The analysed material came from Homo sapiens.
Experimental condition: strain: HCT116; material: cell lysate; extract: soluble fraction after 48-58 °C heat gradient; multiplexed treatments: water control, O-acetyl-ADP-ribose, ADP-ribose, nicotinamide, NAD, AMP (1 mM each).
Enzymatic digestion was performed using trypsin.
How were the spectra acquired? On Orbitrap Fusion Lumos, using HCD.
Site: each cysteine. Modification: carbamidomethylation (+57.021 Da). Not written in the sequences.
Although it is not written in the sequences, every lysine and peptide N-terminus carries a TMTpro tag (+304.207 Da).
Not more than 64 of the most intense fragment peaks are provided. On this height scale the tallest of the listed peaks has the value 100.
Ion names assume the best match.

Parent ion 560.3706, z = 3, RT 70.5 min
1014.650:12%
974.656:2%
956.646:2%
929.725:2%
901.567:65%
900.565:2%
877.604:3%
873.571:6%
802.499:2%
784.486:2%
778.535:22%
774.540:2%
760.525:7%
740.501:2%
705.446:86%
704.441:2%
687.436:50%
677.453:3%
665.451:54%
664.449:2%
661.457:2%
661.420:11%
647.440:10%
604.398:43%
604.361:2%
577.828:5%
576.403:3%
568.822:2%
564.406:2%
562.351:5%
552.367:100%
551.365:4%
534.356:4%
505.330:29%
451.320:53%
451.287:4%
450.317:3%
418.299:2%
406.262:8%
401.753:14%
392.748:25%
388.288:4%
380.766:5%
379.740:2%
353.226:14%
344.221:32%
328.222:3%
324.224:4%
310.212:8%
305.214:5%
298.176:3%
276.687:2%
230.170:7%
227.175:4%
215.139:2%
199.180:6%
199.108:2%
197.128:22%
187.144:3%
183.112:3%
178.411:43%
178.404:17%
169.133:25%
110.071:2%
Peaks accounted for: 169.13: PV-CO internal, 187.14: LT-CO internal, 197.13: PV internal, 199.11: TP internal, 199.18: IL-CO internal, 215.14: LT internal, 227.18: IL internal, 276.69: y2++, 298.18: VTP internal, 305.21: cleaved tag, 310.21: PVI internal, 324.22: y3-H2O++, 328.22: ILT internal, 380.77: y4-H2O++, 406.26: b1+, 451.32: y1+, 505.33: b2+, 534.36: y2-H2O+, 552.37: y2+, 576.40: a3+, 604.40: b3+, 647.44: y3-H2O+, 665.45: y3+, 677.45: a4+, 687.44: b4-H2O+, 705.45: b4+, 760.53: y4-H2O+, 778.54: y4+, 784.49: b5-H2O+, 802.50: b5+, 873.57: a6+, 877.60: y5+, 901.57: b6+, 956.65: y6-H2O+, 974.66: y6+, 1014.65: b7+
Best candidate: TVVTPVILTK 99%
Elemental formula: C66[13C]14H141N13[15N]4O20 | Calculated mass: 1678.0890 Da | Precursor error: +0.6 ppm | Backbone bonds with an ion: 9 of 9 | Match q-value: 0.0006 | Order not shown by the fragments: none